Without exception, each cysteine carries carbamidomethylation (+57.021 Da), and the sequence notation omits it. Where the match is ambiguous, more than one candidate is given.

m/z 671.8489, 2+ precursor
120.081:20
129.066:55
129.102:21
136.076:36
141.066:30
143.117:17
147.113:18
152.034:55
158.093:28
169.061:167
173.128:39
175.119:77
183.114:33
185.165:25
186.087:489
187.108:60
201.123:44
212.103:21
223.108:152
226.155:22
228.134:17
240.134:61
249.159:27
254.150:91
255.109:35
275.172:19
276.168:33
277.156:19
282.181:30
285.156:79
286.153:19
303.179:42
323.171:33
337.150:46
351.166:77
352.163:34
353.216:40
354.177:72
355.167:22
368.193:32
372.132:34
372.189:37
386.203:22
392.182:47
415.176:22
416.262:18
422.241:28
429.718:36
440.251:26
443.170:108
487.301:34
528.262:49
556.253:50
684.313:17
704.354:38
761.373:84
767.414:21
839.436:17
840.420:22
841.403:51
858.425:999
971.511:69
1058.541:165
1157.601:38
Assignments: 129.066 (int GA); 158.093 (a2); 169.061 (b2-NH3); 173.128 (int SL-CO); 175.119 (y1); 183.114 (int SL-H2O); 186.087 (b2); 187.108 (int VS); 201.123 (int SL); 212.103 (int PGG); 228.134 (int QV); 285.156 (b3); 286.153 (y3-NH3); 303.179 (y3); 354.177 (b4-H2O); 355.167 (b4-NH3); 372.132 (int PGGC); 372.189 (b4); 416.262 (y4); 429.718 (y9++); 443.170 (int PGGCA); 487.301 (y5); 556.253 (int PGGCAI); 704.354 (y7); 761.373 (y8); 841.403 (y9-NH3); 858.425 (y9); 971.511 (y10); 1058.541 (y11); 1157.601 (y12)
Proposed peptides:
* GQVSLPGGCAIGAR, 99%
Formula: C55H95N19O18S
Mass error: +0.7 ppm
Explained intensity: 71%
Backbone bonds with an ion: 10 of 13
Source protein: UDP-N-acetylglucosamine 1-carboxyvinyltransferase (murA, B4EXL1)
Protein positions: 107-120
Protein's organism: Proteus mirabilis
Order not fixed by the main ion series: G1-Q2, G8-C9, G12-A13

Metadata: Species in the dataset: Candida albicans and Proteus mirabilis HI4320. Sample details: strain: HI4320; medium: KBM cell culture medium; treatment: none (unconditioned medium); time: 5 h. The peptides come from proteins digested with trypsin. Measurements were performed with Q Exactive HF as the instrument.